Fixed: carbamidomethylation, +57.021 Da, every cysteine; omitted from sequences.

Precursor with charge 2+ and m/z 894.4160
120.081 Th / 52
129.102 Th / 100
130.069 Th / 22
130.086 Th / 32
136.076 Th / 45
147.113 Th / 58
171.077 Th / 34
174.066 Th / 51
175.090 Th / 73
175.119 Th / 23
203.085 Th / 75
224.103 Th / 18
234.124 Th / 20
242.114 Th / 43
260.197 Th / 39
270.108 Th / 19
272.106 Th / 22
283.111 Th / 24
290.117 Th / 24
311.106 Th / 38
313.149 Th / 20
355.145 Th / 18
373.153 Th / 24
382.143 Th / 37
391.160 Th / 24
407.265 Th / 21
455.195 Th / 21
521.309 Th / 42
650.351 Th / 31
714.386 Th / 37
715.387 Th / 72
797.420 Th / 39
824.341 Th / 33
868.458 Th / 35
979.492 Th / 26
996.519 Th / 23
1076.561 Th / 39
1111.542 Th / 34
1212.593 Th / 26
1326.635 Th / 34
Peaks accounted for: {"y1": 147.113, "y2": 260.197, "y3": 407.265, "y4": 521.309, "y5": 650.351, "y6": 797.420, "y7": 868.458, "y8": 996.519, "y9": 1111.542, "y10": 1212.593, "y11": 1326.635, "b2": 203.085, "b3": 290.117, "y1-H2O": 129.102, "y1-NH3": 130.086, "y8-NH3": 979.492, "b3-H2O": 272.106, "b4-H2O": 373.153, "a2": 175.090, "int. FEN": 391.160, "Imm-F": 120.081}
Likeliest peptide: MASTANTDQAFENFLK, probability 0.99
Calculated mass: 1786.8196 Da | Bonds covered: 13 of 15 | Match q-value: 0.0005 | Observed mass: 1786.817 Da | Order not shown by the fragments: M1-A2, T4-A5

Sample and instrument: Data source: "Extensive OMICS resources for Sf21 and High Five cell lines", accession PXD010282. Organisms in this study: Spodoptera frugiperda and Trichoplusia ni. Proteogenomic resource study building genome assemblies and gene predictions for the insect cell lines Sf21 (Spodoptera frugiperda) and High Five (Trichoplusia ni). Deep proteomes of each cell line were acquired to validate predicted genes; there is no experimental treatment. Conditions of this sample: strain: Sf21; material: cells; extract: tryptic peptides, high pH reversed-phase prefractionated; method: MaxQuant Andromeda peak list, HCD FTMS. The proteins had been digested by trypsin. Multiply charged fragments may be listed at their singly charged m/z, since the data were charge-deconvoluted.